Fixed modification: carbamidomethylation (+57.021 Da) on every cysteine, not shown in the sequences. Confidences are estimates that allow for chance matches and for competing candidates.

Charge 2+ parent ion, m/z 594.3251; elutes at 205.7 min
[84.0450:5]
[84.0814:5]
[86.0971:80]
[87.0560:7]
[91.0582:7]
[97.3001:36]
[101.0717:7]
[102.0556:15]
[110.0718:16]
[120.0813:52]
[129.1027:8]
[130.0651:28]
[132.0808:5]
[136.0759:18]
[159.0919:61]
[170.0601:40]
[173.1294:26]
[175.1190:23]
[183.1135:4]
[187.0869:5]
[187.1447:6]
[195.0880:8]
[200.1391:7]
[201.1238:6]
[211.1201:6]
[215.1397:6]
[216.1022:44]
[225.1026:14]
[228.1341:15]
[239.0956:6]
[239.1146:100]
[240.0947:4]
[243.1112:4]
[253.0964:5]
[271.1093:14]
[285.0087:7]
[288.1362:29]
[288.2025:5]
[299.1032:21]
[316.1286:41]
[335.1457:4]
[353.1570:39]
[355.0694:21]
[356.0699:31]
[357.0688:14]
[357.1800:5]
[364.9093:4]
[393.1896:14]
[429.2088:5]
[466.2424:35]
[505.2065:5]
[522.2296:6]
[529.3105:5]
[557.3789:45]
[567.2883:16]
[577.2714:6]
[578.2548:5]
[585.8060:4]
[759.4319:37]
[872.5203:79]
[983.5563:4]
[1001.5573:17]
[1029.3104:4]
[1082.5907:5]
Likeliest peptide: WEIELQTLR
Reliability: high, 99%
PTMs: none
Elemental formula: C54H86N14O16
Mass error: +0.9 ppm
Explained intensity: 34%
Cleavages seen: 5 of 8
Measured neutral mass: 1186.636 Da
Stretches of unproven order: E4-T7
Assignments:
[84.0450:5] "imm E-H2O"
[84.0814:5] "none"
[86.0971:80] "imm L/I"
[87.0560:7] "none"
[91.0582:7] "none"
[97.3001:36] "none"
[101.0717:7] "imm Q"
[102.0556:15] "imm E"
[110.0718:16] "none"
[120.0813:52] "none"
[129.1027:8] "none"
[130.0651:28] "none"
[132.0808:5] "none"
[136.0759:18] "none"
[159.0919:61] "imm W"
[170.0601:40] "none"
[173.1294:26] "none"
[175.1190:23] "y1"
[183.1135:4] "none"
[187.0869:5] "none"
[187.1447:6] "none"
[195.0880:8] "none"
[200.1391:7] "none"
[201.1238:6] "none"
[211.1201:6] "none"
[215.1397:6] "none"
[216.1022:44] "none"
[225.1026:14] "none"
[228.1341:15] "none"
[239.0956:6] "none"
[239.1146:100] "none"
[240.0947:4] "none"
[243.1112:4] "none"
[253.0964:5] "none"
[271.1093:14] "none"
[285.0087:7] "none"
[288.1362:29] "a2"
[288.2025:5] "y2"
[299.1032:21] "none"
[316.1286:41] "b2"
[335.1457:4] "none"
[353.1570:39] "none"
[355.0694:21] "none"
[356.0699:31] "none"
[357.0688:14] "none"
[357.1800:5] "none"
[364.9093:4] "none"
[393.1896:14] "none"
[429.2088:5] "b3"
[466.2424:35] "none"
[505.2065:5] "none"
[522.2296:6] "none"
[529.3105:5] "none"
[557.3789:45] "none"
[567.2883:16] "none"
[577.2714:6] "none"
[578.2548:5] "none"
[585.8060:4] "prec-NH3²⁺"
[759.4319:37] "y6"
[872.5203:79] "y7"
[983.5563:4] "y8-H2O"
[1001.5573:17] "y8"
[1029.3104:4] "none"
[1082.5907:5] "none"

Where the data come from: Proteolysis was carried out with trypsin. The mass spectrometer was Q Exactive.